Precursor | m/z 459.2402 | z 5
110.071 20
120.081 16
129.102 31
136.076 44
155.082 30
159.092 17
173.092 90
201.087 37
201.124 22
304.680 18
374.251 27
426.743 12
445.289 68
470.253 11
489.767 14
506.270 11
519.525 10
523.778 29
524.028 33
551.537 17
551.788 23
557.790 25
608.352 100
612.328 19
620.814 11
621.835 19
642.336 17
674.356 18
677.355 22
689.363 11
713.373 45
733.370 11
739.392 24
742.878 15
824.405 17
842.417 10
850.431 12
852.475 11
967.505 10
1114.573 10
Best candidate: AEAWARLDHKFDLMYAKRA [firm, 99%]
Modifications: none | Formula: C104H158N30O27S | Calculated monoisotopic mass: 2291.1633 Da | Precursor mass error: +0.6 ppm | Bond coverage: 11 of 18 | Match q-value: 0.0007 | Stretches of unproven order: A1-E2, A5-H9, K17-A19
Peak labels: y5 608.35 | a2 173.09 | y4 445.29 | immonium Y 136.08 | b2 201.09 | y3 374.25 | y9++ 557.79 | y6 739.39 | immonium H 110.07 | y15+++ 612.33 | y10++ 621.84 | y16+++ 674.36 | y5++ 304.68 | immonium W 159.09 | immonium F 120.08 | y7++ 426.74 | y7 852.48 | y8 967.51 | y9 1114.57

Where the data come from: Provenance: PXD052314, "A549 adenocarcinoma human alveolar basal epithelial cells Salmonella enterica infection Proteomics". Organisms in this study: Escherichia coli and Homo sapiens. Keep in mind that nobody digested this sample with a protease before measuring it. Fragmentation was carried out by HCD, with Orbitrap Exploris 480 as the instrument.